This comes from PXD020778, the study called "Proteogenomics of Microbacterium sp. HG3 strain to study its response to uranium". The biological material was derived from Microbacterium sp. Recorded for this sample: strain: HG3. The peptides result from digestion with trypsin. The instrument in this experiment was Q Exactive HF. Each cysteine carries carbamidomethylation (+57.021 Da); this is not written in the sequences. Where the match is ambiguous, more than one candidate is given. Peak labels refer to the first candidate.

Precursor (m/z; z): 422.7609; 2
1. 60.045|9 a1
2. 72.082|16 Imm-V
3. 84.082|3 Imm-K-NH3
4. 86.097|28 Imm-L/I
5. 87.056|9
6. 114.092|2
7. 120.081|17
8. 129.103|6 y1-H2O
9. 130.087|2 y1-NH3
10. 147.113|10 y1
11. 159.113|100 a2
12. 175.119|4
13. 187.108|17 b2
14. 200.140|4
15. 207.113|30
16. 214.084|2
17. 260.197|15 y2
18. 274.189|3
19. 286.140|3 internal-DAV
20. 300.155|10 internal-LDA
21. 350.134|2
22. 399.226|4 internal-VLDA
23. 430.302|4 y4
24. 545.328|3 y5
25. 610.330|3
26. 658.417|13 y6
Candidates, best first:
#1 SVLDAVLK (99%)
Calculated monoisotopic mass: 843.5066 Da | Mass error: +0.8 ppm | Share of listed intensity explained: 76% | Cleavages seen: 5 of 7 | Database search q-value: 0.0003 | Neutral mass: 843.507 Da | Order not shown by the fragments: S1-V2, A5-V6